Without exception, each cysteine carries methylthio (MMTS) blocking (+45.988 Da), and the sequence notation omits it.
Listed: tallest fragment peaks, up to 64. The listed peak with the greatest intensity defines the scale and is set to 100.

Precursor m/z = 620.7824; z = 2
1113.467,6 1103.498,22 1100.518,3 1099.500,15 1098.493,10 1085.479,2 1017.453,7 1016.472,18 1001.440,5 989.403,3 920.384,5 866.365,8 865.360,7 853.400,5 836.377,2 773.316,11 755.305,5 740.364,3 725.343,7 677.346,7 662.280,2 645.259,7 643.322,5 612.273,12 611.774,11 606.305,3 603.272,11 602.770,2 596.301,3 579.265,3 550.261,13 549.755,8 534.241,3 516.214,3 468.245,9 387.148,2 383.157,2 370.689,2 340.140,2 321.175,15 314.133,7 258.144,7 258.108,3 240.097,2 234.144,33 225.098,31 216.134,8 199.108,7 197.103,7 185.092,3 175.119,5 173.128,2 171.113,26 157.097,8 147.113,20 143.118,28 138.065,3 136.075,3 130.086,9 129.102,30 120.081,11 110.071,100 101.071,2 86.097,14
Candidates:
1. HSYQEQFSSK, 99%
Modified residues: none
Calculated monoisotopic mass: 1239.5520 Da
Mass error: -1.4 ppm
Intensity explained: 63%
Bond coverage: 9 of 9
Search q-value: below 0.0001
Protein: Protein SBE22 (SBE22, P38814)
Protein positions: 216-225
Protein's organism: Saccharomyces cerevisiae
Neutral mass: 1239.550 Da
Order taken from the database: none
Fragment matches:
101.071 immonium Q
110.071 immonium H
120.081 immonium F
129.102 y1-H2O
130.086 y1-NH3
136.075 immonium Y
147.113 y1
197.103 a2
216.134 y2-H2O
225.098 b2
234.144 y2
240.097 int(QE-H2O)
258.108 int(QE)
314.133 b5-H2O^2
321.175 y3
468.245 y4
516.214 b4
596.301 y5
611.774 p-H2O^2
612.273 p-NH3^2
645.259 b5
725.343 y6
755.305 b6-H2O
773.316 b6
836.377 y7-NH3
853.400 y7
920.384 b7
989.403 b8-H2O
1016.472 y8
1085.479 y9-H2O
1103.498 y9

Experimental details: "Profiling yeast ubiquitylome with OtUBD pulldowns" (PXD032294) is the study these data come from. Taxonomy: Saccharomyces cerevisiae. Sample details: material: whole cell lysate, affinity pulldown eluate; medium: YPD; time: mid-exponential phase. The protease used was trypsin. Spectra from Q Exactive.